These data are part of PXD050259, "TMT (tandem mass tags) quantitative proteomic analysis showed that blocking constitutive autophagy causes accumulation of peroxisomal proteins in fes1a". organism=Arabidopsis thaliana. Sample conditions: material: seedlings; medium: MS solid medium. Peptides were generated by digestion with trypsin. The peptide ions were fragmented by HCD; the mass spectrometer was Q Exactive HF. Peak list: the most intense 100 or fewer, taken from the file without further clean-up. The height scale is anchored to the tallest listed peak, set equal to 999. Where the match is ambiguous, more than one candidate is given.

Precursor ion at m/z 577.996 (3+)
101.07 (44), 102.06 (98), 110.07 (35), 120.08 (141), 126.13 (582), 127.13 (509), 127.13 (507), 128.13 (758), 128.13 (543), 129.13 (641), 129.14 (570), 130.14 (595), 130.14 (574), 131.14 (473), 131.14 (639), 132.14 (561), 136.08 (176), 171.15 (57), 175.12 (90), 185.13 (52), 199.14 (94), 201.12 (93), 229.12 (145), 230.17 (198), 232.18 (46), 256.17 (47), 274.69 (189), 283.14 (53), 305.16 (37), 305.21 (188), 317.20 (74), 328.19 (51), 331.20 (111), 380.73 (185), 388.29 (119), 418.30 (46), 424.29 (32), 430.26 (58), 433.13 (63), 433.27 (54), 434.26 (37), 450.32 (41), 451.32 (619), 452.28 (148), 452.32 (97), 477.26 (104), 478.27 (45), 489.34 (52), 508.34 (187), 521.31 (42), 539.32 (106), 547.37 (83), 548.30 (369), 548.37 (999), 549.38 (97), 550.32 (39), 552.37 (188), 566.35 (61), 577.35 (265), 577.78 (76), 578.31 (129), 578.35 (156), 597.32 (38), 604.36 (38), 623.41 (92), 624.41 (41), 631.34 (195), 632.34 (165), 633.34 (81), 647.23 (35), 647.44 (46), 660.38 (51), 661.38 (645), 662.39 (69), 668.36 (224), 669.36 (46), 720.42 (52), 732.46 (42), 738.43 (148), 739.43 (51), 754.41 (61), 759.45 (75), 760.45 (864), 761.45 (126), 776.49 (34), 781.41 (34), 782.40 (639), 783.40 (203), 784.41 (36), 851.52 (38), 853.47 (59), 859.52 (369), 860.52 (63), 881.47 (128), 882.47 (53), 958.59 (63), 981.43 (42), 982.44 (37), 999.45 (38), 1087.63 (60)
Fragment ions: 128.13 reporter ion, 129.13 reporter ion, 131.14 reporter ion, 782.40 b4, 451.32 y1, 130.14 reporter ion, 126.13 reporter ion, 130.14 reporter ion, 129.14 reporter ion, 132.14 reporter ion, 128.13 reporter ion, 127.13 reporter ion, 127.13 reporter ion, 131.14 reporter ion, 668.36 b3, 783.40 b4 M+1, 305.21 tag ion, 552.37 y2, 738.43 y4, 452.28 b1, 120.08 Imm-F, 881.47 b5, 539.32 b2, 102.06 Imm-E, 452.32 y1 M+1, 623.41 y3, 754.41 a4, 853.47 a5, 882.47 b5 M+1, 720.42 y4-18, 739.43 y4 M+1, 328.19 VLD internal, 669.36 b3 M+1, 521.31 b2-18, 624.41 y3 M+1, 851.52 y5, 784.41 b4 M+2, 424.29 a1
Best candidate: (+304.21)-FSENVLDATK(+304.21) (very strong, 99%)
Modified residues: a TMTpro tag on the N-terminus and a TMTpro tag on K10; Theoretical neutral mass: 1730.9700 Da; Bonds covered: 9 of 9; Order not fixed by the main ion series: none
Probable co-eluting peptide: (+304.21)-QDIVVVEVPK(+304.21)/3 at m/z 578.69, with 548.30 b2, 548.37 y2, 647.44 y3, 661.38 b3, 760.45 b4, 859.52 b5, 958.59 b6, 1087.63 b7